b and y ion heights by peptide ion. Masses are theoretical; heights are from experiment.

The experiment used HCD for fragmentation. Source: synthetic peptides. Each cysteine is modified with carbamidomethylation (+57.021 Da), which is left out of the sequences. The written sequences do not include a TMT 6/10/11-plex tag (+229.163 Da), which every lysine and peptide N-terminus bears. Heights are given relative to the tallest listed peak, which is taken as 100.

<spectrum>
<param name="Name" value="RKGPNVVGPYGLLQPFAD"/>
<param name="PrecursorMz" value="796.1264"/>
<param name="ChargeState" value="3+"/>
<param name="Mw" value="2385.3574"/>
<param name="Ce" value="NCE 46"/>
<peak_mz>134.045 205.082 352.150 372.268 386.271 400.779 449.203 449.305 506.327 555.861 605.395 633.906 682.432 743.529 763.964 792.475 800.551 849.017 905.559 969.588 1011.646 1110.715 1209.783 1266.805 1583.942</peak_mz>
<h>11 23 17 2 17 4 21 2 54 41 40 89 19 2 39 100 2 12 2 1 4 4 6 6 2</h>
<annotation>"y1" "y2" "y3" "b2(2+)" "b1" "b3(2+)" "y4" "b4(2+)" "b5(2+)" "b6(2+)" "b7(2+)" "b8(2+)" "b9(2+)" "b2" "b10(2+)" "b11(2+)" "b3" "b12(2+)" "b13(2+)" "b14(2+)" "b5" "b6" "b7" "b8" "b11"</annotation>
</spectrum>

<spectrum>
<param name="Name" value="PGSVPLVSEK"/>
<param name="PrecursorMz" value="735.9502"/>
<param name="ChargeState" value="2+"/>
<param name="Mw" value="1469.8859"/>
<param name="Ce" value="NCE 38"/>
<peak_mz>376.276 384.244 471.276 505.318 570.345 592.350 667.398 691.419 780.482 804.503 879.550 901.556 966.582 1000.624 1087.656 1095.625 1144.677</peak_mz>
<h>53 12 86 14 77 41 4 17 17 6 16 100 4 7 3 6 5</h>
<annotation>"y1" "b2" "b3" "y2" "b4" "y3" "b5" "y4" "b6" "y5" "b7" "y6" "b8" "y7" "y8" "b9" "y9"</annotation>
</spectrum>

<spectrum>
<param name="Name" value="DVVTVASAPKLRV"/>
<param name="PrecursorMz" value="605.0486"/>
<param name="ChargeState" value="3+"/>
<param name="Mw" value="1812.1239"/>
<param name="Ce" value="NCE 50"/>
<peak_mz>274.187 345.197 387.271 421.295 444.266 535.848 543.334 635.906 644.382 685.440 743.450 814.487 841.582 912.619 999.651 1070.688 1169.757 1270.804</peak_mz>
<h>5 100 6 1 79 3 63 2 56 4 15 12 9 4 6 14 3 8</h>
<annotation>"y2" "b1" "y3" "y5(2+)" "b2" "y8(2+)" "b3" "y10(2+)" "b4" "y11(2+)" "b5" "b6" "y5" "y6" "y7" "y8" "y9" "y10"</annotation>
</spectrum>

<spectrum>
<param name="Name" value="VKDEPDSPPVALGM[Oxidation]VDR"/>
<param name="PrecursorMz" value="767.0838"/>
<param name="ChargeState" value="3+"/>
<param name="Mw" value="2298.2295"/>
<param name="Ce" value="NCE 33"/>
<peak_mz>175.119 290.146 329.239 343.752 389.214 401.265 465.787 487.260 514.313 535.787 571.827 593.271 615.343 663.869 686.497 706.355 712.395 761.930 777.392 797.448 801.523 853.990 876.461 882.501 930.566 973.514 1063.066 1070.566 1142.646 1157.598 1229.678 1369.678</peak_mz>
<h>30 2 6 5 2 98 52 3 5 13 100 3 33 15 1 2 5 9 5 10 7 2 2 2 6 7 1 3 7 5 7 2</h>
<annotation>"y1" "y2" "b1" "b2(2+)" "y3" "b3(2+)" "b4(2+)" "y9(2+)" "b5(2+)" "y10(2+)" "b6(2+)" "y5" "b7(2+)" "b8(2+)" "b2" "y6" "b9(2+)" "b10(2+)" "y7" "b11(2+)" "b3" "b12(2+)" "y8" "b13(2+)" "b4" "y9" "b16(2+)" "y10" "b6" "y11" "b7" "y13"</annotation>
</spectrum>

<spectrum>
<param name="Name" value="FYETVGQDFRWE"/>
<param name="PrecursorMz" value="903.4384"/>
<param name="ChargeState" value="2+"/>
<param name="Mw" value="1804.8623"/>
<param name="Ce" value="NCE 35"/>
<peak_mz>334.140 377.239 490.241 540.302 637.309 669.345 736.872 770.392 869.461 926.482 937.416 1036.485 1054.541 1137.532 1169.568 1266.575 1316.636 1429.638</peak_mz>
<h>10 46 6 15 100 29 8 25 18 8 9 5 6 8 26 6 5 5</h>
<annotation>"y2" "b1" "y3" "b2" "y4" "b3" "b10(2+)" "b4" "b5" "b6" "y7" "y8" "b7" "y9" "b8" "y10" "b9" "y11"</annotation>
</spectrum>

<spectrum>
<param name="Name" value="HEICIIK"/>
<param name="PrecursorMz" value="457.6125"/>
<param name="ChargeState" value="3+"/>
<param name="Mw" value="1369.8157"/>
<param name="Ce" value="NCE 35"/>
<peak_mz>184.118 245.184 248.639 305.182 367.229 376.276 385.197 489.360 496.272 498.281 602.444 609.356 762.474 769.386 882.471</peak_mz>
<h>3 2 15 12 34 88 22 100 70 1 26 38 14 19 3</h>
<annotation>"b1(2+)" "y2(2+)" "b2(2+)" "b3(2+)" "b1" "y1" "b4(2+)" "y2" "b2" "b6(2+)" "y3" "b3" "y4" "b4" "b5"</annotation>
</spectrum>

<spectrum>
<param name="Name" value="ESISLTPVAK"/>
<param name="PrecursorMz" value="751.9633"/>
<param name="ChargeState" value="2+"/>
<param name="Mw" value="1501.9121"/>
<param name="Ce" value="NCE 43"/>
<peak_mz>359.213 376.276 446.245 447.313 546.381 559.329 643.434 646.361 744.482 759.445 857.566 860.493 944.598 957.545 1056.614 1127.651 1144.714</peak_mz>
<h>77 65 100 68 9 43 90 79 18 32 4 26 8 1 3 2 2</h>
<annotation>"b1" "y1" "b2" "y2" "y3" "b3" "y4" "b4" "y5" "b5" "y6" "b6" "y7" "b7" "b8" "b9" "y9"</annotation>
</spectrum>

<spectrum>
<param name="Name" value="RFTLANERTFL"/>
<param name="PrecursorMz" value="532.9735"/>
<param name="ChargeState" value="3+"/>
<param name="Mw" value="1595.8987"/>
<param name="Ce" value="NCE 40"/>
<peak_mz>132.102 193.639 267.173 279.170 317.697 374.239 386.271 409.758 466.779 531.301 536.319 634.387 665.362 747.471 779.405 818.509 850.442 932.552 963.526 1061.594 1064.573 1211.642</peak_mz>
<h>38 59 9 41 32 25 20 38 85 79 30 6 35 8 69 9 100 5 21 6 6 6</h>
<annotation>"y1" "b1(2+)" "b2(2+)" "y2" "b3(2+)" "b4(2+)" "b1" "b5(2+)" "b6(2+)" "b7(2+)" "y4" "b3" "y5" "b4" "y6" "b5" "y7" "b6" "y8" "b7" "y9" "y10"</annotation>
</spectrum>

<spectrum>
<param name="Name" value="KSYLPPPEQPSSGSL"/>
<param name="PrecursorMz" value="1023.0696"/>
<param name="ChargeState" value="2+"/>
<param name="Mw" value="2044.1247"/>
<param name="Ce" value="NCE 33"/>
<peak_mz>219.134 276.155 363.187 450.219 547.272 587.428 674.460 675.331 685.908 749.937 837.523 841.980 901.426 914.006 950.608 957.522 998.479 1047.660 1095.532 1370.808 1498.867</peak_mz>
<h>2 1 3 2 47 8 6 3 12 26 31 3 5 1 100 2 15 9 29 4 7</h>
<annotation>"y2" "y3" "y4" "y5" "y6" "b1" "b2" "y7" "b8(2+)" "b9(2+)" "b3" "b11(2+)" "y9" "b13(2+)" "b4" "b14(2+)" "y10" "b5" "y11" "b8" "b9"</annotation>
</spectrum>

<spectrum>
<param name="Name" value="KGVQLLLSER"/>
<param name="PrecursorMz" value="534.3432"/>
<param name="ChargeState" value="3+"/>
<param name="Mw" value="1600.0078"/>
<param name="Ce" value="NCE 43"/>
<peak_mz>175.119 294.218 304.162 322.728 372.263 391.194 436.292 492.834 504.278 549.376 587.428 605.918 617.362 644.450 649.434 713.955 730.446 743.518 858.504 871.577 957.573 984.661 1014.594</peak_mz>
<h>68 7 4 18 31 10 100 81 13 48 3 10 14 2 3 5 10 3 8 3 2 2 10</h>
<annotation>"y1" "b1(2+)" "y2" "b2(2+)" "b3(2+)" "y3" "b4(2+)" "b5(2+)" "y4" "b6(2+)" "b1" "b7(2+)" "y5" "b2" "b8(2+)" "b9(2+)" "y6" "b3" "y7" "b4" "y8" "b5" "y9"</annotation>
</spectrum>